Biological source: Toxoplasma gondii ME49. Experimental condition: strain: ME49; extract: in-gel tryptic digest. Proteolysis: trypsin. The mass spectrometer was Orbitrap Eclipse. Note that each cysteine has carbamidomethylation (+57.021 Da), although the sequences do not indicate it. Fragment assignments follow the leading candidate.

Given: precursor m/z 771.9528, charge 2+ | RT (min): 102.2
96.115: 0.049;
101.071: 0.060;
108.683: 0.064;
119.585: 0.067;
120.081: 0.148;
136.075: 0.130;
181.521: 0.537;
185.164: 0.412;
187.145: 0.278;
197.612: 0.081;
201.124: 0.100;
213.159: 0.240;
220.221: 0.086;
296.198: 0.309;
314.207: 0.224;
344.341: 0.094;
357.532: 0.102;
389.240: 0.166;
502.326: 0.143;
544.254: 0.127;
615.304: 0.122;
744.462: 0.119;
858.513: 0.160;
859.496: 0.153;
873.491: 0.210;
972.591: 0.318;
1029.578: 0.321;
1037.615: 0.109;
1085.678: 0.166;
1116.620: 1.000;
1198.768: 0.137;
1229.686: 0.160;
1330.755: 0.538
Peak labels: 389.240 (y(3)) | 502.326 (y(4)) | 744.462 (y(6)) | 873.491 (y(7)) | 1029.578 (y(9)) | 1116.620 (y(10)) | 1229.686 (y(11)) | 1330.755 (y(12)) | 213.159 (b(2)) | 314.207 (b(3)) | 296.198 (b(3)-18) | 185.164 (a(2)) | 201.124 (internal VT)
Ranking:
  LVTISGVEEIILEK - 0.99
Mods: none; Molecular formula: C70H123N15O23; Theoretical neutral mass: 1541.8916 Da; Protein's organism: Toxoplasma gondii; Measured neutral mass: 1541.891 Da; Residues whose order the peaks leave open: L1-V2, G6-V7, E9-I10, L12-K14